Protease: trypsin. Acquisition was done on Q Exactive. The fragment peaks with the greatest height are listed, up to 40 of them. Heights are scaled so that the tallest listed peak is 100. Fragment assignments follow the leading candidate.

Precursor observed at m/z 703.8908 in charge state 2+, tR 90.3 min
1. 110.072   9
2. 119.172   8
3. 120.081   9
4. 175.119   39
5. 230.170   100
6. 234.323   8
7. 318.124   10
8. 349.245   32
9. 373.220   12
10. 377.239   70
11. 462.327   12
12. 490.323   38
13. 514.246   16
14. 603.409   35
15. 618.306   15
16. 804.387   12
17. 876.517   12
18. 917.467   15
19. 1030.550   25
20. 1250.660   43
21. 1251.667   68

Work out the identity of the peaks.
* 230.170 = intact tag
* 377.239 = b1
* 175.119 = y1
* 490.323 = b2
* 603.409 = b3
* 349.245 = a1
* 1030.550 = y8
* 514.246 = y4-17
* 618.306 = y5
* 917.467 = y7
* 462.327 = a2
* 804.387 = y6
* 876.517 = b5
* 318.124 = y2-17
* 120.081 = imm F

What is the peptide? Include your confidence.
[TMT6plex]-FIIWSPVC[Carbamidomethyl]R [0.99]

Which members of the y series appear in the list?
y1, y5, y6, y7 and y8.

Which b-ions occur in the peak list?
b1, b2, b3 and b5.

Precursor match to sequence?
Error in ppm: -5.2 (calculated m/z 703.8944).

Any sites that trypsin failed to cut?
No, none.